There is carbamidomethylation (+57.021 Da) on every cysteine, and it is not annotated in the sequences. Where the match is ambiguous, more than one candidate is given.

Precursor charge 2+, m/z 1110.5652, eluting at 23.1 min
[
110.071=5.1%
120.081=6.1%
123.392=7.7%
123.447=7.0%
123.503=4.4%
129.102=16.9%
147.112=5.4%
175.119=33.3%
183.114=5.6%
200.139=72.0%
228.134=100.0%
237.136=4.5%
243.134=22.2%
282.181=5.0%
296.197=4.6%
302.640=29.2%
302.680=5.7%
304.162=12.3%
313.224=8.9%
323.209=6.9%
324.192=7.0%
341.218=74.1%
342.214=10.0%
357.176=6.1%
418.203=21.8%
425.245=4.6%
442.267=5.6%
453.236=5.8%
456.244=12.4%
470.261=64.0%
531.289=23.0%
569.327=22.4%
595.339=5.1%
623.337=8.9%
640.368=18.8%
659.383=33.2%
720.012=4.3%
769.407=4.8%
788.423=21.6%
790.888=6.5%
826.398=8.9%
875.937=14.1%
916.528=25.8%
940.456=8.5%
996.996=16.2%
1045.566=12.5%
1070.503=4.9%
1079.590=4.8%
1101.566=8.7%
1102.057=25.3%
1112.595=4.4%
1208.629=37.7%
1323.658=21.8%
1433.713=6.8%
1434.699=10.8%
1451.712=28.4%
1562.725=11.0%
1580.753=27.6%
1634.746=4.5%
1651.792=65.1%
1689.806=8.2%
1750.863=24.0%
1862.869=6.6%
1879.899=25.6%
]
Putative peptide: NLIEVAEQDYEKEKLNER
Conf.: very high
PTMs: none
Calculated mass: 2219.1070 Da
Error: +4.0 ppm
Share of listed intensity explained: 84%
Source protein: RuBisCO large subunit-binding protein subunit beta, chloroplastic (LOC100837414, I1H1D0)
Location: 404-421
Observed mass: 2219.116 Da
Peak assignments: y1+ = 175.12; a2+ = 200.14; b2+ = 228.13; int. IE = 243.13; y2+ = 304.16; a3+ = 313.22; b3-H2O+ = 323.21; b3-NH3+ = 324.19; b3+ = 341.22; int. LNE = 357.18; y3+ = 418.20; a4+ = 442.27; b4-NH3+ = 453.24; b4+ = 470.26; y4+ = 531.29; b5+ = 569.33; b6-NH3+ = 623.34; b6+ = 640.37; y5+ = 659.38; b7+ = 769.41; y6+ = 788.42; y12++ = 790.89; y13++ = 826.40; y14++ = 875.94; y7+ = 916.53; y15++ = 940.46; y16++ = 997.00; y8+ = 1045.57; precursor-H2O++ = 1101.57; precursor-NH3++ = 1102.06; y9+ = 1208.63; y10+ = 1323.66; y11-H2O+ = 1433.71; y11-NH3+ = 1434.70; y11+ = 1451.71; y12+ = 1580.75; y13+ = 1651.79; y14+ = 1750.86; y15-NH3+ = 1862.87; y15+ = 1879.90

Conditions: The analysed material came from Brachypodium distachyon. Co-IP eluates run briefly on 12.5% SDS-PAGE, excised as single band, reduced, alkylated, in-gel trypsin digested; nanoLC on C18 PepMap 25 cm, 30 min gradient; Q Exactive HF-X top-15 DDA with HCD. Conditions of this sample: material: leaf; health: healthy; extract: co-immunoprecipitation eluate, in-gel trypsin digest. The peptides result from digestion with trypsin. Method used for fragmentation: HCD.